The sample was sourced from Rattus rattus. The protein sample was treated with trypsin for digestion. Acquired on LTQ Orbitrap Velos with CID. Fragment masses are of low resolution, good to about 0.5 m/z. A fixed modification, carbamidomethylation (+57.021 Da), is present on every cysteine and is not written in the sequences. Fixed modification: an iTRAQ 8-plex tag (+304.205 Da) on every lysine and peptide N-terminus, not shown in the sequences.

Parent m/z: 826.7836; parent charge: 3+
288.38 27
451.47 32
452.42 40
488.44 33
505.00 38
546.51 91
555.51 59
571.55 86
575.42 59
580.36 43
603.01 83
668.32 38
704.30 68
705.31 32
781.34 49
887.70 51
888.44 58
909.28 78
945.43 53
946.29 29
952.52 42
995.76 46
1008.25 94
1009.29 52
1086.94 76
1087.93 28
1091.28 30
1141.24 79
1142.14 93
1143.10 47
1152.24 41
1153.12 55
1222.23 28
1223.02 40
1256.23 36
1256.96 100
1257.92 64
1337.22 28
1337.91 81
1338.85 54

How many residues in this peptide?
It has 19 residues.

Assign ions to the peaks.
| m/z | ion |
|---|---|
| 288.38 | y5^2 or y2 |
| 488.44 | y4 |
| 571.55 | y10^2 |
| 575.42 | y5 |
| 668.32 | b3 |
| 704.30 | y6 |
| 705.31 | y6+i |
| 781.34 | b4 |
| 888.44 | b13^2 |
| 909.28 | b5 |
| 945.43 | y8 |
| 946.29 | y8+i |
| 952.52 | b14^2 |
| 995.76 | b15^2 |
| 1091.28 | b7-H2O |

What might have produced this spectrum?
* M[Oxidation]SELQVTLDPVQLESSLLR [99%]

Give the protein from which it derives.
Microtubule-actin cross-linking factor 1 (Macf1, D3ZHV2, Rattus norvegicus), residues 2864 to 2882.

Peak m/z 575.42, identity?
That peak, m/z 575.42, is y5: the last 5 residues (SSLLR), charge 1+.

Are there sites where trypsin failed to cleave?
No missed cleavages.